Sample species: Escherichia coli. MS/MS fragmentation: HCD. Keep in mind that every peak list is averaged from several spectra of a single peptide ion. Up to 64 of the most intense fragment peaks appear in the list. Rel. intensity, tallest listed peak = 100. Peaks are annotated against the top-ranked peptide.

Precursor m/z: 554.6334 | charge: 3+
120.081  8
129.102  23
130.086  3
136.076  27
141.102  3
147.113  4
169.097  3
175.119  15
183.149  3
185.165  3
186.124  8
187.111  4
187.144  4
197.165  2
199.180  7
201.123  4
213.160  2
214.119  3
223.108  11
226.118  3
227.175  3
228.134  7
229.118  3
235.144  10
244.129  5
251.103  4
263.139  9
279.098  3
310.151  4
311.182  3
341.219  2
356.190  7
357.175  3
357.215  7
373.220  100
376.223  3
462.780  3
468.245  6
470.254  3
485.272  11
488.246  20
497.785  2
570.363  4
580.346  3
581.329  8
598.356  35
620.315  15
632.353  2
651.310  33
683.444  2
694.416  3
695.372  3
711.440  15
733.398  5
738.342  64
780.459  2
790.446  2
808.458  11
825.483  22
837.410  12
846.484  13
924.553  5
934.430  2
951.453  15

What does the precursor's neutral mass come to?
M = (m/z − 1.00728) × 3 = 1660.878 Da.

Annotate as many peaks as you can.
imm(Y) 136.076, y1 175.119, NV-CO internal 186.124, y3^2 187.111, LL-CO internal 199.180, DI-CO internal 201.123, NV internal 214.119, SY-CO internal 223.108, b2-H2O 226.118, LL internal 227.175, LN internal 228.134, DI internal 229.118, b2 244.129, SY internal 251.103, YD internal 279.098, LLN internal 341.219, y3-NH3 356.190, DIQ internal 357.175, b3 357.215, y3 373.220, b8^2 462.780, b4-NH3 468.245, DIQL internal 470.254, b4 485.272, y4 488.246, b9-NH3^2 497.785, a5 570.363, b5-H2O 580.346, b5-NH3 581.329, b5 598.356, y5 651.310, a6 683.444, b6-NH3 694.416, b6 711.440, y6 738.342, b7-NH3 808.458, b7 825.483, y7 837.410, b8 924.553, y8-NH3 934.430, y8 951.453

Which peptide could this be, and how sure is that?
{"KDIQLLNVSYDPTR": 0.99}

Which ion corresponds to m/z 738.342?
The ion observed at m/z 738.342 is y6. It represents the last 6 residues (SYDPTR), charge 1+.

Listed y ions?
y1, y3, y4, y5, y6, y7 and y8.

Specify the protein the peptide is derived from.
Sulfate-binding protein (sbp, P0AG78), residues 20 to 33.